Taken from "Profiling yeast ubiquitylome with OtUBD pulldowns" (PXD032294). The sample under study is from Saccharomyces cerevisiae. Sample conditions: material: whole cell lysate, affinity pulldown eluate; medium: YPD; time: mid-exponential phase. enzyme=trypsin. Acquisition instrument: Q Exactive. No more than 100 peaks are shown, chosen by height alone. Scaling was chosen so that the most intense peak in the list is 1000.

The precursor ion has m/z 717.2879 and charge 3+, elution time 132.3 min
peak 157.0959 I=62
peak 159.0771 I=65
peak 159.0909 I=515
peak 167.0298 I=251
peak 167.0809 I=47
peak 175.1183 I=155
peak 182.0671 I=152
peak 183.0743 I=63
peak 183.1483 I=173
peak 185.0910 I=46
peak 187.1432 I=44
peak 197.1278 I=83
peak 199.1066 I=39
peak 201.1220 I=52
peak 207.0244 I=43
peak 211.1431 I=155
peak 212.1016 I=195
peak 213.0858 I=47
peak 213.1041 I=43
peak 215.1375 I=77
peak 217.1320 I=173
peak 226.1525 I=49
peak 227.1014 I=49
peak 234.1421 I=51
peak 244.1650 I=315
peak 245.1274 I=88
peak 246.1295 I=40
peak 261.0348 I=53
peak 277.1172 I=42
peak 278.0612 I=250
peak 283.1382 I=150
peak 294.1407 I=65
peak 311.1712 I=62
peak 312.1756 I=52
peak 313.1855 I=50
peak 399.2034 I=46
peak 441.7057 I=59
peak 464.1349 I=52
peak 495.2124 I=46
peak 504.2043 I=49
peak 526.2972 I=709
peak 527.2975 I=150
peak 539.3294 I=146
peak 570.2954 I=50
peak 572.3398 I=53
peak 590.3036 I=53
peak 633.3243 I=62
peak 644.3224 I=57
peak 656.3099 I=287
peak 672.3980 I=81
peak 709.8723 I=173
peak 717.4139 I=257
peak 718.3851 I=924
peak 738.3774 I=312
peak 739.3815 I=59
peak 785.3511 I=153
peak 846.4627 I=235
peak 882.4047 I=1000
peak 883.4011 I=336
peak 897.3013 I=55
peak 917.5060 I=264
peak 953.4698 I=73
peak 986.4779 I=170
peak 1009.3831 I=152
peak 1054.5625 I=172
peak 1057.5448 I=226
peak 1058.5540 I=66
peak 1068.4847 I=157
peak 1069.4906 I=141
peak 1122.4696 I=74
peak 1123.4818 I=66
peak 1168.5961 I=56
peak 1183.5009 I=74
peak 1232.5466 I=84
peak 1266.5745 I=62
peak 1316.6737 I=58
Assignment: C(mmts)QWSTWEDWPEGAESHR (confident)
PTMs: methylthio (MMTS) blocking on C1; Calculated monoisotopic mass: 2148.8418 Da; Error: +0.0 ppm; Share of listed intensity explained: 30%; Protein: Cell division control protein 1 (CDC1, P40986); Observed mass: 2148.842 Da; Residues whose order the peaks leave open: C1-Q2, S4-E7, G12-E14, S15-H16
Labelled peaks:
ion	m/z
y1	175.1183
y3	399.2034
y6	656.3099
y7	785.3511
y8	882.4047
y8^2+	441.7057
y9	1068.4847
y10	1183.5009
b2	278.0612
b3	464.1349
b2-NH3	261.0348
internal STWE	504.2043
Imm-W	159.0909
y8 M+1	883.4011
y9 M+1	1069.4906